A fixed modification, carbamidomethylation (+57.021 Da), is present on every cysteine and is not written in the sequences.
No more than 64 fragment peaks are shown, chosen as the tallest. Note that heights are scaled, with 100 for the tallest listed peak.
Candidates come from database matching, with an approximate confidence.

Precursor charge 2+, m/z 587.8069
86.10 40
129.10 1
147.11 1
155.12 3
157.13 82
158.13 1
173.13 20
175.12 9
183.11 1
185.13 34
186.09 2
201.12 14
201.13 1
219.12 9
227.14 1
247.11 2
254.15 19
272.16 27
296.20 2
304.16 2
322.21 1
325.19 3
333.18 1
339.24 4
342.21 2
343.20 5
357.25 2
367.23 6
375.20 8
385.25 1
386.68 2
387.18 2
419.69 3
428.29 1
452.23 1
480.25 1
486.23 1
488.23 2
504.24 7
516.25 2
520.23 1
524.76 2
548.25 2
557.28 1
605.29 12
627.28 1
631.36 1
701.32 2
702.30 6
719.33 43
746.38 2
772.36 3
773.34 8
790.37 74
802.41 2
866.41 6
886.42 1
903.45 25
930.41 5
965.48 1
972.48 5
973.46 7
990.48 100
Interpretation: AISLANTEAER
Assignment confidence: 99%
PTMs: none
Calculated mass: 1173.5990 Da
Precursor mass error: +0.2 ppm
Explained intensity: 89%
Bond coverage: 9 of 10
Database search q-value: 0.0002
Protein match: Uncharacterized protein (NCAV_0134, A0A2K5ANW8)
Position in protein: 58-68
Species: Candidatus Nitrosocaldus
Order taken from the database: A1-I2
Annotated peaks: 175.12: y1; 304.16: y2; 375.20: y3; 504.24: y4; 605.29: y5; 719.33: y6; 790.37: y7; 903.45: y8; 452.23: y8++; 990.48: y9; 185.13: b2; 272.16: b3; 385.25: b4; 486.23: y4-H2O; 701.32: y6-H2O; 702.30: y6-NH3; 772.36: y7-H2O; 773.34: y7-NH3; 386.68: y7-H2O++; 387.18: y7-NH3++; 886.42: y8-NH3; 972.48: y9-H2O; 973.46: y9-NH3; 254.15: b3-H2O; 367.23: b4-H2O; 157.13: a2; 357.25: a4; 173.13: int(IS-CO); 183.11: int(IS-H2O); 186.09: int(AN); 201.12: int(IS); 86.10: imm(L/I)

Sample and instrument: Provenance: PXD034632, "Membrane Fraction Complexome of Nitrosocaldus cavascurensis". Source species: Candidatus Nitrosocaldus cavascurensis. Protease used: trypsin. Instrument for these spectra: Q Exactive HF. Fragment peaks have been charge-reduced to 1+ wherever their charge could be determined.